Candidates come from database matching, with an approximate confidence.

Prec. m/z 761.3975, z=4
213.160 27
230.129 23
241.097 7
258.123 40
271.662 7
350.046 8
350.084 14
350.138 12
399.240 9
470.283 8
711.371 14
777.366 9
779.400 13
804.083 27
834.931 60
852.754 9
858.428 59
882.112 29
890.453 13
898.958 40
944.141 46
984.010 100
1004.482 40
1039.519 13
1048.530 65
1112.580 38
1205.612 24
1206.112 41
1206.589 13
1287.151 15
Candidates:
1. VIWAYGEKEGLQFTLFRPFNWMGPR	90%
Monoisotopic mass: 3041.5374 Da
Mass error: +7.7 ppm
Intensity explained: 89%
Cleavages seen: 10 of 24
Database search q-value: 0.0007
Matched peaks: b2 (213.16), int. WA-28 (230.13), int. WA (258.12), int. YGE (350.14), b3 (399.24), b4 (470.28), y20^3 (804.08), y13^2 (834.93), y21^3 (858.43), y22^3 (882.11), y14-17^2 (890.45), y14^2 (898.96), y23^3 (944.14), y16^2 (984.01), y8 (1004.48), y17-18^2 (1039.52), y17^2 (1048.53), y18^2 (1112.58), y20^2 (1205.61), y20^2+i (1206.11), y21^2 (1287.15)

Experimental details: Proteolysis was carried out with trypsin. Spectrometer: Q Exactive.